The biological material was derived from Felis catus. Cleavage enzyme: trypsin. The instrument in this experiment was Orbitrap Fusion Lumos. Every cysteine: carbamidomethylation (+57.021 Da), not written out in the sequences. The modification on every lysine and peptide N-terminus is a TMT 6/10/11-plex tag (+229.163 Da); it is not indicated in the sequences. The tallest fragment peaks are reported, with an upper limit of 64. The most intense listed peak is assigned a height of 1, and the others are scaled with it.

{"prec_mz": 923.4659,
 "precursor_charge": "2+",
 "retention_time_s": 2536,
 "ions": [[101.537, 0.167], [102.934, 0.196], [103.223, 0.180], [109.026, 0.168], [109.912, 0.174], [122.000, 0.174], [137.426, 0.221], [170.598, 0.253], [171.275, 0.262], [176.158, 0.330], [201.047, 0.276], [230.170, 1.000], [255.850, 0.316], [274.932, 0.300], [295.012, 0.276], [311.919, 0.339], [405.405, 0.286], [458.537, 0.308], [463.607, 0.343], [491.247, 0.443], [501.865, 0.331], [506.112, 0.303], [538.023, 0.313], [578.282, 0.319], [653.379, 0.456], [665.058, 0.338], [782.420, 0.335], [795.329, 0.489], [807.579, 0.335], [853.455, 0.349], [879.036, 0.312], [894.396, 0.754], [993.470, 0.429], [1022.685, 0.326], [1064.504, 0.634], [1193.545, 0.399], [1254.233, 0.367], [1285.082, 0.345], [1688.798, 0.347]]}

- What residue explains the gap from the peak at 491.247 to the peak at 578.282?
  The gap equals 87.035 and corresponds to serine (S), which has a residue mass of 87.032.

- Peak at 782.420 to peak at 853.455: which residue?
  Gap of 71.035 observed, consistent with residue mass 71.037 for alanine (A).

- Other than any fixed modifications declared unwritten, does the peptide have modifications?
  Modifications to report: none.

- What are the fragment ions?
  whole tag = 230.170, b6 = 894.396, b8 = 1064.504, b5 = 795.329, y3 = 653.379, b2 = 491.247, b7 = 993.470, b9 = 1193.545, y5 = 853.455, y4 = 782.420, b3 = 578.282

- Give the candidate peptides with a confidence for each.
  CTSCGVVAENYK
Certainty: 0.99

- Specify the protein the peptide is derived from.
  NAD-dependent protein deacylase sirtuin-5, mitochondrial (SIRT5, A0ABI7Y312), residues 166 to 177.

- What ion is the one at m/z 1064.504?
  m/z 1064.504 is due to b8, that is, the first 8 residues (CTSCGVVA), charge 1+.

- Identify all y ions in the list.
  y3, y4 and y5.

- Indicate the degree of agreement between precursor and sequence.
  Against the calculated m/z of 923.4656, the error is +0.3 ppm.